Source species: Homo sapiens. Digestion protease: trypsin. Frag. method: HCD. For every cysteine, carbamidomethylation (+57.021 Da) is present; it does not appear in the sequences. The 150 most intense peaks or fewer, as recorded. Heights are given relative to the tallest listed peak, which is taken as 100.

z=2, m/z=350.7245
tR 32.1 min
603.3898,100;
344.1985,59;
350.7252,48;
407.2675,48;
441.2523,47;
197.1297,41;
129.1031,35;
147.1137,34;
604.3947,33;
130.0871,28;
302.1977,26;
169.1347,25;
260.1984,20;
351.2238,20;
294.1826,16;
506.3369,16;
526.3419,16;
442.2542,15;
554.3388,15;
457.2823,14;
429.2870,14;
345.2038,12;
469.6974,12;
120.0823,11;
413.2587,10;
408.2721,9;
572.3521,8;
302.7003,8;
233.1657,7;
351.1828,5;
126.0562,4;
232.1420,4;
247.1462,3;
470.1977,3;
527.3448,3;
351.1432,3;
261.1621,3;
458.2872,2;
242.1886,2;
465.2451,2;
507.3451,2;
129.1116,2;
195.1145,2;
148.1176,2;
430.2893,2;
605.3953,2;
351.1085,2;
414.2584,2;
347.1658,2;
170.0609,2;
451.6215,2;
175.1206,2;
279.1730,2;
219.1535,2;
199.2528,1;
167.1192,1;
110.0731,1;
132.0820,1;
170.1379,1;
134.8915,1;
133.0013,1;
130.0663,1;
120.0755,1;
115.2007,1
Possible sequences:
1. PPVFLK, probability 0.98
PTMs: none | Chemical formula: C36H57N7O7 | Calculated mass: 699.4319 Da | Error: +3.6 ppm | Bonds covered: 5 of 5 | Order taken from the database: none
Peak labels: immonium F 120.0823, y1-18 129.1031, y1-17 130.0871, y1 147.1137, y1 iso1 148.1176, a2 167.1192, int PV-28 169.1347, int PV-28 iso1 170.1379, b2 195.1145, int PV 197.1297, int FL-28 233.1657, y2-18 242.1886, int VF 247.1462, y2 260.1984, int FL 261.1621, b3 294.1826, y5^2+ 302.1977, y5^2+ iso1 302.7003, int PVF 344.1985, int PVF iso1 345.2038, precursor^2+ 350.7252, y3 407.2675, y3 iso1 408.2721, a4 413.2587, a4 iso1 414.2584, b4 441.2523, b4 iso1 442.2542, int PVFL 457.2823, int PVFL iso1 458.2872, y4 506.3369, y4 iso1 507.3451, a5 526.3419, a5 iso1 527.3448, b5 554.3388, y5 603.3898, y5 iso1 604.3947, y5 iso2 605.3953